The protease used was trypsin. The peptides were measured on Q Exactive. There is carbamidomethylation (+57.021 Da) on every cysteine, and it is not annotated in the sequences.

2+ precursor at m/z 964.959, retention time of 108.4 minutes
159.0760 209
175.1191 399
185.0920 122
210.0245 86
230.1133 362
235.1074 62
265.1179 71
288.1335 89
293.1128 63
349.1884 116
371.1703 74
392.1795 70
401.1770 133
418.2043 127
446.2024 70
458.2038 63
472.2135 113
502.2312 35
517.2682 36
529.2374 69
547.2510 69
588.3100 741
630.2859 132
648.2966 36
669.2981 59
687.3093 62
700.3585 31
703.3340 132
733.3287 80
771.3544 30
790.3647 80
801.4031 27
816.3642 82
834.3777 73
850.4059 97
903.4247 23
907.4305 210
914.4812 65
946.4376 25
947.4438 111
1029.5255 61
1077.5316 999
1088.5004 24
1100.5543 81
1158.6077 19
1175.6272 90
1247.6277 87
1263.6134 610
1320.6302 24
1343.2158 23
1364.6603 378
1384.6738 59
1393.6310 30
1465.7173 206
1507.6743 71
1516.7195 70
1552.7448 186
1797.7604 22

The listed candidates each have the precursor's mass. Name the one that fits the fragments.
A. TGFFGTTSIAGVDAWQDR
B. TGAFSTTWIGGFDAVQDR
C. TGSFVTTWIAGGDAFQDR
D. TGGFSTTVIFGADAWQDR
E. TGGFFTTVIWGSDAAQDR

Answer: B
Match counts for b and y ions: 4 for A, 14 for B, 4 for C, 3 for D and 3 for E.

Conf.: confident, 99%
Fragment matches: 175.12: y1+, 418.20: y3+, 517.27: y4+, 588.31: y5+, 703.33: y6+, 850.41: y7+, 907.43: y8+, 1077.53: y10+, 1263.61: y11+, 1364.66: y12+, 1465.72: y13+, 1552.74: y14+, 159.08: b2+, 230.11: b3+, 401.18: y3-NH3+, 946.44: y9-H2O+, 446.20: b5-H2O+, 547.25: b6-H2O+, 648.30: b7-H2O+, 834.38: b8-H2O+, 235.11: int. FS, 288.13: int. TW